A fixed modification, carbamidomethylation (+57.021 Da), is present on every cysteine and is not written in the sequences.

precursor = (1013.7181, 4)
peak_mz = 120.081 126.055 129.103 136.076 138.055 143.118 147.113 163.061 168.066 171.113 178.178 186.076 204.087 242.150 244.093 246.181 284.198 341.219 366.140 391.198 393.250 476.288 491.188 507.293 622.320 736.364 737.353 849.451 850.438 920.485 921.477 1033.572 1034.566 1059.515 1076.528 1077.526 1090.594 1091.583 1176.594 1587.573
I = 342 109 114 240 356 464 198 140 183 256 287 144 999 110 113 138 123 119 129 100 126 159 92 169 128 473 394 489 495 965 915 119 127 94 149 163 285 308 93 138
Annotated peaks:
y1+ +K	147.11
y2+ +V	246.18
y3+ +F	393.25
y4+ +N	507.29
y5+ +D	622.32
y6+ +N	736.36
y7+ +L	849.45
y8+ +A	920.49
y9+ +I	1033.57
y10+ +G	1090.59
b2+ +GI	171.11
b3+ +L	284.20
b4+ +G	341.22
b10+	1076.53
y1-H2O+	129.10
a2+	143.12
int(AGI)	242.15
int(DQ)	244.09
int(NDNF)	491.19
imm(F)	120.08
imm(Y)	136.08
y9+ 13C	1034.57
b10+ 13C	1077.53
Top candidate: GILGYTEDQVVSCDFN[Deamidated]SNSHSSTFDAGAGIALNDNFVK picked at isotope +1
Confidence: favoured, 75%
Other contenders: GILGYTEDQ[Deamidated]VVSCDFNSNSHSSTFDAGAGIALNDNFVK picked at isotope +1, outside chance, 10%
Observed mass: 4050.843 Da (M+1 peak)

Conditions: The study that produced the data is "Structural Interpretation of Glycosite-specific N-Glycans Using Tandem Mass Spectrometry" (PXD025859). Conditions of this sample: organism: Mus musculus; material: brain; treatment: sialidase. enzyme=trypsin. Note that the data were acquired on Orbitrap Fusion Lumos with HCD fragmentation.